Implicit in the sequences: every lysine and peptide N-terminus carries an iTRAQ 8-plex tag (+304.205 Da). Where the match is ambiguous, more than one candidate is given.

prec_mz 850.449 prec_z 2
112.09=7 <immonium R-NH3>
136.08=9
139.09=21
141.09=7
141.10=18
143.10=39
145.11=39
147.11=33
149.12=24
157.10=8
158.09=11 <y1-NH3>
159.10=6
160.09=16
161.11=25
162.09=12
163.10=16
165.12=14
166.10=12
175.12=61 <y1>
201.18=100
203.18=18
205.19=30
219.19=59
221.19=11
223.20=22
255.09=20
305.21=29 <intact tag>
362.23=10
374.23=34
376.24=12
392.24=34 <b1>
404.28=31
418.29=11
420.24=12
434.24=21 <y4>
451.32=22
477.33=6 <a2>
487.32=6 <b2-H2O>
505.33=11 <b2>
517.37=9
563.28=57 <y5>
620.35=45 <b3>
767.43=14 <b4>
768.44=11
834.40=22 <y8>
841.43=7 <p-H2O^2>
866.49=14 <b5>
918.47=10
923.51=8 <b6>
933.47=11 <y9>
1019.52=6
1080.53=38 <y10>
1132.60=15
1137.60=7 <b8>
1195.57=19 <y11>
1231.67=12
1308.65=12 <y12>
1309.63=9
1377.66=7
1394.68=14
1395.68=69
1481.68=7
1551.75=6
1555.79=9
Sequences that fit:
  SIDFVGVDESTAR - very likely
Modifications: only the fixed ones | Elemental formula: C66[13C]7H118N19[15N]O26 | Monoisotopic mass: 1698.8731 Da | Matched intensity: 33% | Backbone bonds with an ion: 9 of 12 | Source protein: Glutamine amidotransferase-like class 1 domain-containing protein 1 (A0A3Q1HB19) | Protein positions: 45-57 | Precursor neutral mass: 1698.883 Da | Order not shown by the fragments: V7-D8, S10-A12

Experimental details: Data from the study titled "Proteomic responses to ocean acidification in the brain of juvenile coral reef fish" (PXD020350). Sample from Acanthochromis polyacanthus. Sample conditions: material: whole brain; time: juvenile, 5 weeks old; extract: protein, tryptic peptides, SCX fractionated; mixed channels: control and elevated CO2 (short-term, long-term, inter-generational) for sensitive and tolerant parental phenotypes. The protease used was trypsin. The instrument was Q Exactive HF.